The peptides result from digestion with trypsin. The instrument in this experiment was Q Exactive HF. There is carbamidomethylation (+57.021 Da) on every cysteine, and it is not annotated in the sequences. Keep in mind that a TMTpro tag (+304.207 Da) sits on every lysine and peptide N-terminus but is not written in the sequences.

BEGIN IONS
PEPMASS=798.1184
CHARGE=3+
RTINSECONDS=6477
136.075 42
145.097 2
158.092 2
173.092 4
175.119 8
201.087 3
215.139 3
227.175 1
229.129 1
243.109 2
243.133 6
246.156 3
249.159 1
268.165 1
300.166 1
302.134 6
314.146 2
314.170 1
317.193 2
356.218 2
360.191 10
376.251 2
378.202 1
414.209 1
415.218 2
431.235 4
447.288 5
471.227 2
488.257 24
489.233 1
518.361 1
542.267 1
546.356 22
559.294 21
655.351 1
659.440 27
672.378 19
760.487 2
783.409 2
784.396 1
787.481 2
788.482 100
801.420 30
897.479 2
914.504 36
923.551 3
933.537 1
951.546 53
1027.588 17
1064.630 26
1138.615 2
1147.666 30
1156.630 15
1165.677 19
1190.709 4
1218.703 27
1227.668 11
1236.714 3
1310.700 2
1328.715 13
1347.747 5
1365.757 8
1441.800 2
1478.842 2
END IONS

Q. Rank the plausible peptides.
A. AAVLEYLTAEILELAGNAAR (0.99)

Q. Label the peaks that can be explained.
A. 788.482 -> b5, 951.546 -> b6, 136.075 -> Imm-Y, 914.504 -> y9, 1147.666 -> b8-H2O, 801.420 -> y8, 659.440 -> b4, 1218.703 -> b9-H2O, 1064.630 -> b7, 488.257 -> y5, 546.356 -> b3, 559.294 -> y6, 672.378 -> y7, 1165.677 -> b8, 1027.588 -> y10, 1156.630 -> y11, 1328.715 -> y13, 1227.668 -> y12, 360.191 -> internal-YLT-H2O, 1365.757 -> b10, 175.119 -> y1, 302.134 -> internal-TAE, 243.133 -> internal-LE, 447.288 -> b2, 1347.747 -> b10-H2O, 431.235 -> y4, 173.092 -> internal-TA, 923.551 -> a6, 215.139 -> internal-LT, 246.156 -> y2, 201.087 -> internal-AE, 1236.714 -> b9, 317.193 -> y3, 376.251 -> b1, 415.218 -> internal-LTAE, 1138.615 -> y11-H2O, 471.227 -> y5-NH3, 145.097 -> internal-TA-CO, 760.487 -> a5, 1441.800 -> y14, 243.109 -> internal-AGN, 783.409 -> y8-H2O, 356.218 -> internal-EIL, 1478.842 -> b11, 897.479 -> y9-NH3, 314.146 -> internal-AGNA, 158.092 -> y1-NH3, 1310.700 -> y13-H2O, 378.202 -> internal-YLT, 784.396 -> y8-NH3, 229.129 -> y2-NH3, 542.267 -> y6-NH3, 314.170 -> internal-AEI, 933.537 -> b6-H2O, 227.175 -> internal-IL, 414.209 -> y4-NH3, 518.361 -> a3, 655.351 -> y7-NH3, 300.166 -> y3-NH3

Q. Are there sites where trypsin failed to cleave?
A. None.

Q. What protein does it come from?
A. Histone H2A type 1-C (P0C169), residues 53 to 72; number of other genes with the same peptide: 21.

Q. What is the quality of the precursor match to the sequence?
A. Since the calculated m/z is 798.1184, the error works out to 0.0 ppm.

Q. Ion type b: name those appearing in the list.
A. b1, b2, b3, b4, b5, b6, b7, b8, b9, b10 and b11.